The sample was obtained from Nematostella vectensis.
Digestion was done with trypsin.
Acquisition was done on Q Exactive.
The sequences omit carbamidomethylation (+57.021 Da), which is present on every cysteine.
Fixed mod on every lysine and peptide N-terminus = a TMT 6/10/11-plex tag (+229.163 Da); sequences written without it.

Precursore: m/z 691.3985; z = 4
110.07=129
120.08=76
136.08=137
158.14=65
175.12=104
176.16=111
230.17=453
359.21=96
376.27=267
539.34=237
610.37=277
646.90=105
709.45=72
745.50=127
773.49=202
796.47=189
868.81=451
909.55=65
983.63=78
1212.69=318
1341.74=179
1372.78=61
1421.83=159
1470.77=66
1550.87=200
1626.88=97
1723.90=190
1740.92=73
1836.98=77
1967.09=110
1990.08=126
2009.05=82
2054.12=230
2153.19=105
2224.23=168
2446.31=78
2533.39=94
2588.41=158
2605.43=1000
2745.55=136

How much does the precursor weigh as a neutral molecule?
The value is 2761.565 Da, the product of (m/z − 1.00728) and 4.

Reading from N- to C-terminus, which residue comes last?
Lysine (K).

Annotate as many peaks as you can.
{"y1": 376.27, "y2": 539.34, "y3": 610.37, "y4": 709.45, "y5": 796.47, "y6": 909.55, "y9^2+": 646.90, "y10": 1421.83, "y11": 1550.87, "y15": 1990.08, "b1": 359.21, "b3": 773.49, "b5": 983.63, "b7": 1212.69, "b8": 1341.74, "b9": 1470.77, "b10": 1626.88, "b11": 1740.92, "b13": 1967.09, "b14": 2054.12, "b15": 2153.19, "b16": 2224.23, "b11-NH3": 1723.90, "b12-NH3": 1836.98, "a3": 745.50, "immonium Y": 136.08, "intact tag": 230.17}

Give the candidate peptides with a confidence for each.
EGKPLNDEERNLLSVAYK
Match confidence: 99%

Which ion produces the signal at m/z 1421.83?
m/z 1421.83 corresponds to y10, i.e. the last 10 residues (ERNLLSVAYK), charge 1+.

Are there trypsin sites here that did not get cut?
It contains 1, located after R10.

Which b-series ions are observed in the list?
b1, b3, b5, b7, b8, b9, b10, b11, b13, b14, b15 and b16.

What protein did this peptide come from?
14-3-3 domain-containing protein (NEMVEDRAFT_v1g165473, A7S252), residues 40 to 57.